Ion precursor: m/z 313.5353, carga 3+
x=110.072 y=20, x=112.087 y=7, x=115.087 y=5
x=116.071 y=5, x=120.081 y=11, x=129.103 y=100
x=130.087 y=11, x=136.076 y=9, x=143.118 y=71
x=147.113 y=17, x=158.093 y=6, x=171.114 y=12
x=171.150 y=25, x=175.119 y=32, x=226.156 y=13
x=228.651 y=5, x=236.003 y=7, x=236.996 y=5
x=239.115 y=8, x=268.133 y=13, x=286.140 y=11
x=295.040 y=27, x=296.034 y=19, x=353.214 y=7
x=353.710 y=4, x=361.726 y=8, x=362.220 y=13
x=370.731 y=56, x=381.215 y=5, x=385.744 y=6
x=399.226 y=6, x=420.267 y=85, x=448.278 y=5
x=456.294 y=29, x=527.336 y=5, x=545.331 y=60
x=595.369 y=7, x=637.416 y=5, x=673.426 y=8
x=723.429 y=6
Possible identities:
  VVQRPALR - very high
Modifications: none; Elemental formula: C41H75N15O10; Calculated monoisotopic mass: 937.5821 Da; Share of listed intensity explained: 36%; From protein: Putative cuticle protein (BmorCPH28, C0H6I4); Protein positions: 232-239; Precursor neutral mass: 937.584 Da
Explained peaks: 175.119 (y1); 456.294 (y4); 228.651 (y4++); 370.731 (y6++); 420.267 (y7++); 158.093 (y1-NH3); 595.369 (y5-NH3); 723.429 (y6-NH3); 362.220 (y6-NH3++); 171.150 (a2); 112.087 (R-NH3 immonium)

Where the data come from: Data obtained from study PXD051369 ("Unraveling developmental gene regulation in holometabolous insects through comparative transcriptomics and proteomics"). The sample material stems from Bombyx mori. Recorded for this sample: material: whole animal; time: pupa, day 3 post-pupation; stage: pupa. Proteins were cut into peptides with trypsin. Fragment spectra were generated by HCD and measured on Orbitrap Exploris 480.